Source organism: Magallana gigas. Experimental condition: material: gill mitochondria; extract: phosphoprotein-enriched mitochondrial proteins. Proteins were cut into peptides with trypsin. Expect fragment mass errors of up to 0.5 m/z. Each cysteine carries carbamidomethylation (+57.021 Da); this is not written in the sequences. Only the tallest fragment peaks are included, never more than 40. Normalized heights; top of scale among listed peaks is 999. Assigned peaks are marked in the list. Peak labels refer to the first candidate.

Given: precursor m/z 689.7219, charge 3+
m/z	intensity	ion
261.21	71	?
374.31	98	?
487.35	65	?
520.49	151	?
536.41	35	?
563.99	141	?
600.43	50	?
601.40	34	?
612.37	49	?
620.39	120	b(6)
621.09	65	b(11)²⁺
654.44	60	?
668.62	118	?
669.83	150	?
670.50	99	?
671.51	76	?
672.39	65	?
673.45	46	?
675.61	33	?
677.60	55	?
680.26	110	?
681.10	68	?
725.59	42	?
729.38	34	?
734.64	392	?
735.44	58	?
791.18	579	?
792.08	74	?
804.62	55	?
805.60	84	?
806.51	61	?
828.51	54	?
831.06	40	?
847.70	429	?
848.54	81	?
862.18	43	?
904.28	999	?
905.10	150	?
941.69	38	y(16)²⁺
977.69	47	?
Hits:
  GQMTTTRNPRPTKLLQPK, fairly confident
Modifications: none
Formula: C88H155N29O26S
Error: +1.0 ppm
Share of listed intensity explained: 4%
Cleavages seen: 3 of 17
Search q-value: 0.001
Observed mass: 2066.144 Da
Order taken from the database: G1-Q2, M3-T6, R7-P11, T12-K18